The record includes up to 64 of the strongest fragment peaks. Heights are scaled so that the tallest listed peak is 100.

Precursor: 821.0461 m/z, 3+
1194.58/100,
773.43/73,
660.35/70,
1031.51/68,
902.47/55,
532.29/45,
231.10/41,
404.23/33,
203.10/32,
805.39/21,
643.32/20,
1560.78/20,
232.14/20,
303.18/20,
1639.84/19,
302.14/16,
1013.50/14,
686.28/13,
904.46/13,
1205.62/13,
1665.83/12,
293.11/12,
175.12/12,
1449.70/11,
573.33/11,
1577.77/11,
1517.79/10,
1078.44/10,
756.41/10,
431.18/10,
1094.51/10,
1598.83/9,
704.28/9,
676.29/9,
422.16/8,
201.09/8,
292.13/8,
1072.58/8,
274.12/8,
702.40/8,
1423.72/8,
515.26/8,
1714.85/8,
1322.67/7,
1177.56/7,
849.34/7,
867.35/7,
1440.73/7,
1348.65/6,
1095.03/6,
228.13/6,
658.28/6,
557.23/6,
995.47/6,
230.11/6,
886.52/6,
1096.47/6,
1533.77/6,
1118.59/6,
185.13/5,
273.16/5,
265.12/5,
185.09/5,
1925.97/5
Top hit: TEAESWYQTK(+43.01)YEELQQTAGR
Probability correct: 0.90
Cleavages seen: 16 of 19 | From protein: Keratin, type II cytoskeletal 5 (KRT5, P13647) | Location: 355-374 | Observed mass: 2460.116 Da
Matched peaks: 1194.58 y10, 773.43 y7, 660.35 y6, 1031.51 y9, 902.47 y8, 532.29 y5, 231.10 b2, 404.23 y4, 203.10 a2, 643.32 y6-NH3, 232.14 y2, 303.18 y3, 302.14 b3, 1013.50 y9-H2O, 686.28 b6-H2O, 293.11 YE internal, 175.12 y1, 1449.70 y12-NH3, 1577.77 y13-NH3, 1078.44 b9-H2O, 756.41 y7-NH3, 431.18 b4, 704.28 b6, 676.29 a6, 422.16 YEE internal, 201.09 EA internal, 292.13 YQ internal, 274.12 SW internal, 515.26 y5-NH3, 1177.56 y10-NH3, 849.34 b7-H2O, 867.35 b7, 1348.65 y11-NH3, 230.11 QT internal, 1096.47 b9, 273.16 TK(+43.01) internal, 265.12 YE-CO internal

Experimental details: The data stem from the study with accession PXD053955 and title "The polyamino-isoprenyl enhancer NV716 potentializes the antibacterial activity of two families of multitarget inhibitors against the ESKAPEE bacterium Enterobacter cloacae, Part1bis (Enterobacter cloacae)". The biological material was derived from Enterobacter cloacae. Experimental condition: strain: ATCC 23355; material: cell lysate; extract: streptavidin enrichment of click-labelled proteins. Digestion was done with trypsin. Acquired on Q Exactive Plus. Processing: isotope clusters collapsed and converted to charge 1; other peaks left as measured.